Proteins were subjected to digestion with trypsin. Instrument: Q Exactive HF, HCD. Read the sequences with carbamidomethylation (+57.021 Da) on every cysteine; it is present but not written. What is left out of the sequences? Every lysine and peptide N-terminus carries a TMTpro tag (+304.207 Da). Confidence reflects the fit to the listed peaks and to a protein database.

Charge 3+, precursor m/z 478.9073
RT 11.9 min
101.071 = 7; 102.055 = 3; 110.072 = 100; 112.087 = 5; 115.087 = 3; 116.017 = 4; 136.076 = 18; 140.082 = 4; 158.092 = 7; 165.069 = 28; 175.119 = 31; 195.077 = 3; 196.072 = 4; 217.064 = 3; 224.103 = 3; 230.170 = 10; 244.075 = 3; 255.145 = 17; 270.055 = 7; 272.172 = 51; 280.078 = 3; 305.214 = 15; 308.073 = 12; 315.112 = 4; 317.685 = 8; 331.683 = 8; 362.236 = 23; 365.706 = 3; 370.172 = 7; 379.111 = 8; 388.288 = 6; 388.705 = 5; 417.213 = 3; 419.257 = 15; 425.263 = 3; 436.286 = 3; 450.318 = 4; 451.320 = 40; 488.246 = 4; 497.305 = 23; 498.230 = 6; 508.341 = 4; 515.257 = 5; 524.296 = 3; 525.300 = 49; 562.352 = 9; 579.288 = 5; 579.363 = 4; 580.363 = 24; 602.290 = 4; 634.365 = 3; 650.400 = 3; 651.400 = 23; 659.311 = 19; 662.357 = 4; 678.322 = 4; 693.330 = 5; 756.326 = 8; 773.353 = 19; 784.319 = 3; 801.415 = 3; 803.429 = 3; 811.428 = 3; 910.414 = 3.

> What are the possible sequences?
GYHNGNSEPR
ID confidence: firm, 99%

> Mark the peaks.
ion	m/z
imm. E	102.055
imm. H	110.072
imm. R-NH3	112.087
imm. Y	136.076
y(1)-NH3	158.092
y(1)	175.119
y(2)-NH3	255.145
y(2)	272.172
cleaved tag	305.214
b(3)(2+)	331.683
b(1)	362.236
b(4)(2+)	388.705
b(5)(2+)	417.213
y(4)	488.246
a(2)	497.305
b(2)	525.300
y(5)	602.290
a(3)	634.365
y(6)	659.311
b(3)	662.357
y(7)-NH3	756.326
y(7)	773.353
y(8)	910.414

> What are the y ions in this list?
y1, y2, y4, y5, y6, y7 and y8.

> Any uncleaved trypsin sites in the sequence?
Zero.

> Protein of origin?
Lactoylglutathione lyase (At1g08110, Q8H0V3), residues 111 to 120 (other genes whose proteins hold it: 3).

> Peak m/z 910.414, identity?
The ion at m/z 910.414 is y(8), corresponding to the last 8 residues (HNGNSEPR), charge 1+.